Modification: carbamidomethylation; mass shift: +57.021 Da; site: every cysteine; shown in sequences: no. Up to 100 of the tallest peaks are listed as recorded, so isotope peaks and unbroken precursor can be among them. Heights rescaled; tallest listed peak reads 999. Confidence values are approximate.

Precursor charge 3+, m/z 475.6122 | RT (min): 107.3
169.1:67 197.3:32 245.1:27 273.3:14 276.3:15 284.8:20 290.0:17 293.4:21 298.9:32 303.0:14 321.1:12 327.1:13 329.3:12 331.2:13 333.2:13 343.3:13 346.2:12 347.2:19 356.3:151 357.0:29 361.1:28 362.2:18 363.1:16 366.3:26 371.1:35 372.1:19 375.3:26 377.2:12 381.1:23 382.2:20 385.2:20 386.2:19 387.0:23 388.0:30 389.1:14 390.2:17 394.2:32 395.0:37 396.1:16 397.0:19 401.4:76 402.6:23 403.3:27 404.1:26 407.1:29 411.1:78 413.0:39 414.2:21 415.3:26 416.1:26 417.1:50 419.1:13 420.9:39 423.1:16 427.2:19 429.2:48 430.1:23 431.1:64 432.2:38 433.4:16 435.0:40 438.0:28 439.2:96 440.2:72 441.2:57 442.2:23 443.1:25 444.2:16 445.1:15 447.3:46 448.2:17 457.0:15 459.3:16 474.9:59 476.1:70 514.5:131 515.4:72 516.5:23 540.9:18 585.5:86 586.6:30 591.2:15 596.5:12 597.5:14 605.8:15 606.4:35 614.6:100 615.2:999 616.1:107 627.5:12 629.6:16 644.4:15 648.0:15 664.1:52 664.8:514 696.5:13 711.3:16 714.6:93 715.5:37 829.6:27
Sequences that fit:
  PVGRSVDEALRLL (99%)
Intensity explained: 46%; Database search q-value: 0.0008; From protein: Peroxiredoxin tpx1 (tpx1, O74887); Protein positions: 144-156; Order not fixed by the main ion series: G3-V6, R11-L13
Labelled peaks: 401.4 [y(3)] | 514.5 [y(4)] | 585.5 [y(5)] | 714.6 [y(6)] | 829.6 [y(7)] | 615.2 [y(11)^2] | 664.8 [y(12)^2] | 197.3 [b(2)] | 356.3 [b(7)^2] | 402.6 [y(3) isotope] | 715.5 [y(6) isotope]

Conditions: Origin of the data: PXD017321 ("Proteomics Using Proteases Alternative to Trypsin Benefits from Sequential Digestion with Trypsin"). Source organism: Schizosaccharomyces pombe OY26. Experimental condition: strain: oy26; material: whole cell lysate; extract: in-gel digest with AspN. For digestion, Asp-N was used. Measured on LTQ Orbitrap Elite (CID). MS2 resolution: low (0.5 m/z tolerance).